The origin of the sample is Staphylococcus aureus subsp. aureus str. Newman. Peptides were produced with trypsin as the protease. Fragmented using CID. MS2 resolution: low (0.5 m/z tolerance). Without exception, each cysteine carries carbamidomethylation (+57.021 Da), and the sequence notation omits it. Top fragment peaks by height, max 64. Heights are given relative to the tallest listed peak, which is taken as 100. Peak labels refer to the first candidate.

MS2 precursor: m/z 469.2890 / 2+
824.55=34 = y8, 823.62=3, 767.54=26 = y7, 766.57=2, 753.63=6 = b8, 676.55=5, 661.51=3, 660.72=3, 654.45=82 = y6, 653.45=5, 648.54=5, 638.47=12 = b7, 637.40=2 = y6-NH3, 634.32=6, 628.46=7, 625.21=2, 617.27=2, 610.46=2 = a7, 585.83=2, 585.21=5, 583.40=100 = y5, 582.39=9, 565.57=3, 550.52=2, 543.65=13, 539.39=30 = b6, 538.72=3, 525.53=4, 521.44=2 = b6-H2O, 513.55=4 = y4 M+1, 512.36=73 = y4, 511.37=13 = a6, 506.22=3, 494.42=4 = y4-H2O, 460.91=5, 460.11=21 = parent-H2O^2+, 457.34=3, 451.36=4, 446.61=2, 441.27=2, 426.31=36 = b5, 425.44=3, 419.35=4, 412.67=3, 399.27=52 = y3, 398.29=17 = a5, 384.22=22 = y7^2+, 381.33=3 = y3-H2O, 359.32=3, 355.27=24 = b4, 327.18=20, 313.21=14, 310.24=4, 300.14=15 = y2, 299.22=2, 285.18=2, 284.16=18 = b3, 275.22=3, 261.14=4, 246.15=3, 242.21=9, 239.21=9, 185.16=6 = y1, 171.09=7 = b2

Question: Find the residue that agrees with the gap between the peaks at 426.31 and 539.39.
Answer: The spacing comes out at 113.08. That corresponds to leucine or isoleucine (L/I), residue mass 113.08.

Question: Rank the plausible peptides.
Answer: IGLAALVDR[+10.0083] (high, 99%)

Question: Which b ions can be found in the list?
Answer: b2, b3, b4, b5, b6, b7 and b8.

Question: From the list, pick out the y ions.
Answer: y1, y2, y3, y4, y5, y6, y7 and y8.

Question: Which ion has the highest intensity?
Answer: Identity of m/z 583.40: y5 - the last 5 residues (ALVDR), charge 1+.

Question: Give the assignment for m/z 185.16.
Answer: mz=185.16; ion=y1; description=the last residue (R), charge 1+